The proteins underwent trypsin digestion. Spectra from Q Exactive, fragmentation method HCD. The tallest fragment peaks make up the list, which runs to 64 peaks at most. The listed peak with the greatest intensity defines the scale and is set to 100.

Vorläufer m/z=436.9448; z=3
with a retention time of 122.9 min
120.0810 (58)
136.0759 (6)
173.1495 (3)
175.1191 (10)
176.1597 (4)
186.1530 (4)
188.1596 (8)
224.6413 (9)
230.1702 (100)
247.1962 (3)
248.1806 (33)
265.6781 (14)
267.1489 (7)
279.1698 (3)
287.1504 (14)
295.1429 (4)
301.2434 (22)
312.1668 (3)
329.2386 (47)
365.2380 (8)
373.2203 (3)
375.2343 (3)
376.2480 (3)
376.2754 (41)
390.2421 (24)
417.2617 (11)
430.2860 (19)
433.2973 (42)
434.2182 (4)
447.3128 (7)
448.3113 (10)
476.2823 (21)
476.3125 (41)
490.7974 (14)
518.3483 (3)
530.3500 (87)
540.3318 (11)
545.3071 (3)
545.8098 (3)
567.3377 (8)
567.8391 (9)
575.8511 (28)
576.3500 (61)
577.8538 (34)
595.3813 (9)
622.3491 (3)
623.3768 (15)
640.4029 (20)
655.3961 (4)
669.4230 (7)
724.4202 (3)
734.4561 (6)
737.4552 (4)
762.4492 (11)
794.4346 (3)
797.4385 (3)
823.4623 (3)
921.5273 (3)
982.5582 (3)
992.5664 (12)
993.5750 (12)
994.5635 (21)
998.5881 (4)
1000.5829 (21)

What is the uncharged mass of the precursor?
Result 1307.813 Da; calc: (m/z − 1.00728) × 3.

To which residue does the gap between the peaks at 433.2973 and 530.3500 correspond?
The gap comes to 97.0527. The residue that fits is proline (P), residue mass 97.0528.

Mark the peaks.
mz,ion
376.2754,y(1)+ +K[TMT6plex]
433.2973,y(2)+ +G
530.3500,y(3)+ +P
265.6781,y(3)++
417.2617,y(5)++ +FR
490.7974,y(6)++ +F
329.2386,b(1)+ +[TMT6plex]-V
623.3768,b(3)+ +FF
390.2421,b(4)++ +R
669.4230,y(4)-NH3+
762.4492,b(4)-NH3+
301.2434,a(1)+
448.3113,a(2)+
595.3813,a(3)+
267.1489,internal FF-CO
295.1429,internal FF
120.0810,immonium F
230.1702,tag ion

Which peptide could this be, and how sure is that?
[TMT6plex]-VFFRPGK[TMT6plex] (0.99)

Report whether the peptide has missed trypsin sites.
No, none.

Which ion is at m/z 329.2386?
You are looking at b(1)+ at m/z 329.2386, which corresponds to the first residue (V), charge 1+.

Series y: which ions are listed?
y1, y2, y3, y5 and y6.

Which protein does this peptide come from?
Unconventional myosin-VI (MYO6, Q9UM54), residues 756 to 762.